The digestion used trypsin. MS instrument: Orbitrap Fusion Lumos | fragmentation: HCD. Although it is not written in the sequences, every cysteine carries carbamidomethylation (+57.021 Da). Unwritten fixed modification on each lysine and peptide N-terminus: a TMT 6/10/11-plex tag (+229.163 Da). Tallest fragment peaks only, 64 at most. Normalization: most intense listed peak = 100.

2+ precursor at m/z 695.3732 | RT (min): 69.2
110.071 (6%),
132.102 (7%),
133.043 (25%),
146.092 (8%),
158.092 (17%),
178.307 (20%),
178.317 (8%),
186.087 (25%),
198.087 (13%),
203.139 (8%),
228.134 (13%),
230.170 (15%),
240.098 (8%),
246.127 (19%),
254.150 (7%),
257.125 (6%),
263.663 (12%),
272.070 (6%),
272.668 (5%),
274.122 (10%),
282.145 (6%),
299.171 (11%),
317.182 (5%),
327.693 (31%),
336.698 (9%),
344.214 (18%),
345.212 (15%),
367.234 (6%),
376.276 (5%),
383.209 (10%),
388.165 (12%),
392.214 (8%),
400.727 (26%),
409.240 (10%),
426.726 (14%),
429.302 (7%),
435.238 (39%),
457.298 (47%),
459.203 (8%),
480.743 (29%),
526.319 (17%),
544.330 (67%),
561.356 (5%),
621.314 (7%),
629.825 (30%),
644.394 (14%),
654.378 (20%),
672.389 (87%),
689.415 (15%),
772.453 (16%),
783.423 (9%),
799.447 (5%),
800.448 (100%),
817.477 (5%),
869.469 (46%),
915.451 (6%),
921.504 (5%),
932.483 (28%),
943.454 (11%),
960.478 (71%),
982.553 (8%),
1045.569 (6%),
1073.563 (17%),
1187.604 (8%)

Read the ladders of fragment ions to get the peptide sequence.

Precursor m/z = 695.3732, charge = 2+, neutral mass = 1388.732 Da.

y series, C-terminal end first, starting from the mass of water plus a proton (19.018):
y1 132.102: +113.084 = L/I
y2 203.139: +71.037 = A
y3 317.182: +114.043 = N
Intact peptide (MH+) less the final y ion: 1072.56 = a gap (residues unknown)

b ions: N-terminus first, starting mass one proton (1.007):
b1 344.214: +343.207 = N with the terminal +229.16
b2 457.298: +113.084 = L/I
b3 544.330: +87.032 = S
b4 672.389: +128.059 = Q
b5 800.448: +128.059 = Q
b6 960.478: +160.030 = C(+57.02)
b7 1073.563: +113.085 = L/I
b8 1187.604: +114.041 = N
How far from the last b ion to MH+ minus water? 184.12 = possibly A + L/I

The peptide matched here is NLSQQCLNAL; its mass is calculated as 1388.728 Da. The ladders do not distinguish L from I.

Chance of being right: 0.99
Annotation: 132.10 -> y1, 133.04 -> Imm-C(cam), 158.09 -> int NA-CO, 186.09 -> int NA, 203.14 -> y2, 228.13 -> int LN, 230.17 -> cleaved tag, 246.13 -> int CL-CO, 257.13 -> int QQ, 274.12 -> int CL, 299.17 -> y3-H2O, 317.18 -> y3, 344.21 -> b1, 388.17 -> int CLN, 429.30 -> a2, 457.30 -> b2, 459.20 -> int CLNA, 526.32 -> b3-H2O, 544.33 -> b3, 644.39 -> a4, 654.38 -> b4-H2O, 672.39 -> b4, 772.45 -> a5, 783.42 -> b5-NH3, 800.45 -> b5, 932.48 -> a6, 943.45 -> b6-NH3, 960.48 -> b6, 1045.57 -> a7, 1073.56 -> b7, 1187.60 -> b8